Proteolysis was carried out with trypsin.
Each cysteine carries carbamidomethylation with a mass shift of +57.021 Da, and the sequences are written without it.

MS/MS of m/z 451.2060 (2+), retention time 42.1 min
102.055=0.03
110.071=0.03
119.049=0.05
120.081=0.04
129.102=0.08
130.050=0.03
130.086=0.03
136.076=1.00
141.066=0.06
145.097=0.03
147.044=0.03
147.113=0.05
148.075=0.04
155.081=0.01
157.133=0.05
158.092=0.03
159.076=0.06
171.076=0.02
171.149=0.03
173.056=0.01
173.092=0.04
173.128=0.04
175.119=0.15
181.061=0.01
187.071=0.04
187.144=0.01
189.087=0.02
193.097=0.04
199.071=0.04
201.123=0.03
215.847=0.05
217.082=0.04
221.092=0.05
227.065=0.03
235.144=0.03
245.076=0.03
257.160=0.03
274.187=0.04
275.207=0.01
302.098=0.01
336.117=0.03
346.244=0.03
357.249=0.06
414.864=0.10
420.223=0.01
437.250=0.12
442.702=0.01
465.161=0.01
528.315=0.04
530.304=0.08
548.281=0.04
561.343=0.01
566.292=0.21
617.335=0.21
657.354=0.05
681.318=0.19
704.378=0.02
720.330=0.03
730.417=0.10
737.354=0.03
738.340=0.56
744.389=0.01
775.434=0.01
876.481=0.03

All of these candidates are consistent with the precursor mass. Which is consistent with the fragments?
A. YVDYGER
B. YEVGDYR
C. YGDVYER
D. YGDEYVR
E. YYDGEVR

Option: D; peptide: YGDEYVR.

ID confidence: 99%
Fragment assignments: 102.055 (Imm-E), 136.076 (Imm-Y), 158.092 (y1-NH3), 173.056 (int GD), 175.119 (y1), 193.097 (a2), 217.082 (int DE-CO), 221.092 (b2), 227.065 (int DE-H2O), 245.076 (int DE), 257.160 (y2-NH3), 274.187 (y2), 302.098 (int GDE), 336.117 (b3), 420.223 (y3-NH3), 437.250 (y3), 465.161 (b4), 548.281 (y4-H2O), 566.292 (y4), 681.318 (y5), 720.330 (y6-H2O), 738.340 (y6)